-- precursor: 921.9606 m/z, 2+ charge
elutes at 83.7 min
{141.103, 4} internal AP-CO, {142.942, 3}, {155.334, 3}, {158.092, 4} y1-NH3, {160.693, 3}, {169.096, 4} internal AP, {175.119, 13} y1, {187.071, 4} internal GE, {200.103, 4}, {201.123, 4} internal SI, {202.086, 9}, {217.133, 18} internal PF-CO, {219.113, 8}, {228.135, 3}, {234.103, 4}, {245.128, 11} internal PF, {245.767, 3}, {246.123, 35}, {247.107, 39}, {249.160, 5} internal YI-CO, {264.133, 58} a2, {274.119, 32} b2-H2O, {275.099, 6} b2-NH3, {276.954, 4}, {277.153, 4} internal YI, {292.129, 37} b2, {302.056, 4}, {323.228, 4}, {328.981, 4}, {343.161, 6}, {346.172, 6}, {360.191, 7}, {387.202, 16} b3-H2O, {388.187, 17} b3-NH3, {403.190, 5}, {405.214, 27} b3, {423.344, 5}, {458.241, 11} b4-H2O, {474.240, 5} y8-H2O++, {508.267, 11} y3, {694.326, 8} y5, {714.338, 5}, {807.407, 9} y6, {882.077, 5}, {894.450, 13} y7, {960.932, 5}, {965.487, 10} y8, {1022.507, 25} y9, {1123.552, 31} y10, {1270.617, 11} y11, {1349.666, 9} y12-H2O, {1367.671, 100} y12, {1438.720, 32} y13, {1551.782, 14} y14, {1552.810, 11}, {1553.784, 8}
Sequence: QYIAPFTGASIGEWFR [0.99]
Formula: C88H123N21O23 | Error: -1.9 ppm | Matched intensity: 74% | Cleavages seen: 12 of 15 | Protein: ATP synthase subunit alpha (MMYC01_208904, A0A175VRU2) | Location: 285-300 | Taxon: Madurella mycetomatis

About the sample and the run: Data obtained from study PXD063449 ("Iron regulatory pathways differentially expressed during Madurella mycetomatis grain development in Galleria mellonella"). The specimen is from Madurella mycetomatis. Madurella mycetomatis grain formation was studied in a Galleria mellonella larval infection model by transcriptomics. Sample details: strain: MM55; material: mycelia; treatment: iron limitation; time: 7 days; medium: iron-deplete yeast nitrogen base with glucose and glutamine, pH 6.5; extract: SDS lysate, FASP tryptic digest. The digestion used trypsin. The mass spectrometer used was Q Exactive, with HCD as the fragmentation method.